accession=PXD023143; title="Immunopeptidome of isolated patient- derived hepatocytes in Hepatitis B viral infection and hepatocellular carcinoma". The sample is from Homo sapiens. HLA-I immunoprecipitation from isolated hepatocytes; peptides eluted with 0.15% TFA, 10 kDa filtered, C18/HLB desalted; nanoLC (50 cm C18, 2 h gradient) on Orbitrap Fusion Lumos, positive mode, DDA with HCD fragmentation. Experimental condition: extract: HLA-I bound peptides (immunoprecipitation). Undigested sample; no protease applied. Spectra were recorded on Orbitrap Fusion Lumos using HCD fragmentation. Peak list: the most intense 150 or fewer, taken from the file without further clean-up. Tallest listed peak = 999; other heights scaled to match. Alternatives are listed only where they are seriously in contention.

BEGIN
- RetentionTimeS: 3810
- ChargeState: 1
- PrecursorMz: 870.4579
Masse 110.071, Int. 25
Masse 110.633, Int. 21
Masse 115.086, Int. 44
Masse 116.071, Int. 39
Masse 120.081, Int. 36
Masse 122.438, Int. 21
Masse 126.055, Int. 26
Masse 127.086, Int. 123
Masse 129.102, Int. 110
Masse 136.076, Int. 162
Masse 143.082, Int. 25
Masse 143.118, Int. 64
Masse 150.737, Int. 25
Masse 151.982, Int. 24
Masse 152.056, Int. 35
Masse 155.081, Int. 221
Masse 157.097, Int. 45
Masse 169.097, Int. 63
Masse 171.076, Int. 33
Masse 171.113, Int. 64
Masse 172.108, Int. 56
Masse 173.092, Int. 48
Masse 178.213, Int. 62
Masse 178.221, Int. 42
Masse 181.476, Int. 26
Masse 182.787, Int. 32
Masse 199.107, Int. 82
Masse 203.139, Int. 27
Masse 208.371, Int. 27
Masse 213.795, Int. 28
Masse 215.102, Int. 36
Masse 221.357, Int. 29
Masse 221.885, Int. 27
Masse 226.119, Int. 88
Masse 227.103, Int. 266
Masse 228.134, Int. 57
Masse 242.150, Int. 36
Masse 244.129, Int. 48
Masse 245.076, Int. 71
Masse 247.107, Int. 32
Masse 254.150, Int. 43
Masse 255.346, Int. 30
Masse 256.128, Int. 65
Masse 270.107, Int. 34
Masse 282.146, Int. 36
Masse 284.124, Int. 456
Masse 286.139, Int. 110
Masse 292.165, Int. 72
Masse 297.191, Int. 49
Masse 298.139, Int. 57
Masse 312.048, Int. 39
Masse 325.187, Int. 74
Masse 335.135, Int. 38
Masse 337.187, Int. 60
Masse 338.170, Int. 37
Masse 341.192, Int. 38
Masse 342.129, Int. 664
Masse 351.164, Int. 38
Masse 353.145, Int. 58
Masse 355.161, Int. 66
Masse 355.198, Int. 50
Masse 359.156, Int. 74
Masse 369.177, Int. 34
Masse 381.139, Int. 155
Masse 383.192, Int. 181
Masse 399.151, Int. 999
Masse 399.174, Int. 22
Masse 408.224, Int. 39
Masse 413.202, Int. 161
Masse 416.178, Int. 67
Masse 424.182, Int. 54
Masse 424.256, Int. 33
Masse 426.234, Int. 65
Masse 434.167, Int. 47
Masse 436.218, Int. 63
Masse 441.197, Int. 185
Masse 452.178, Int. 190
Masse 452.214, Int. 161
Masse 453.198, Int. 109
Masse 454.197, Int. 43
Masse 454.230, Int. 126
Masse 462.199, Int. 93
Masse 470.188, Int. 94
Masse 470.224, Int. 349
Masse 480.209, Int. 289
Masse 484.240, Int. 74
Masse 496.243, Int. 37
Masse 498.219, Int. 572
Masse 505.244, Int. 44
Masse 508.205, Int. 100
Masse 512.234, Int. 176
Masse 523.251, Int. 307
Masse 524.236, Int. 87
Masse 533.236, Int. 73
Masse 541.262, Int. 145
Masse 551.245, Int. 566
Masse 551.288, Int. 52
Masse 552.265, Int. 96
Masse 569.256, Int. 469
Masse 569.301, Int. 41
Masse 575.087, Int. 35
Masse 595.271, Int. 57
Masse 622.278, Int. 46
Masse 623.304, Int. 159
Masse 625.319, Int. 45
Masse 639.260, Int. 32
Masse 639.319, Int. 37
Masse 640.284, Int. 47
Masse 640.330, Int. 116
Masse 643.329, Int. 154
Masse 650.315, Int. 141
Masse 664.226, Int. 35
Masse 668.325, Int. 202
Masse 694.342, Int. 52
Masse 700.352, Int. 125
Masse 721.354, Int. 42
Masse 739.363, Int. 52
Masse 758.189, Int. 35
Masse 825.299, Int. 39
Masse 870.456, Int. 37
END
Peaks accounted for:
203.139 y2
643.329 y6
700.352 y7
171.113 b2
228.134 b3
325.187 b4
454.230 b5
569.256 b6
668.325 b7
739.363 b8
625.319 y6-H2O
436.218 b5-H2O
551.245 b6-H2O
650.315 b7-H2O
721.354 b8-H2O
143.118 a2
297.191 a4
426.234 a5
541.262 a6
640.330 a7
870.456 parent
Proposed peptide: AVGPEDVAL
P(correct): 99%
PTMs: none
Molecular formula: C38H63N9O14
Theoretical neutral mass: 869.4494 Da
Precursor mass error: +1.4 ppm
Matched intensity: 22%
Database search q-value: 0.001
Organism: Homo sapiens
Neutral mass: 869.451 Da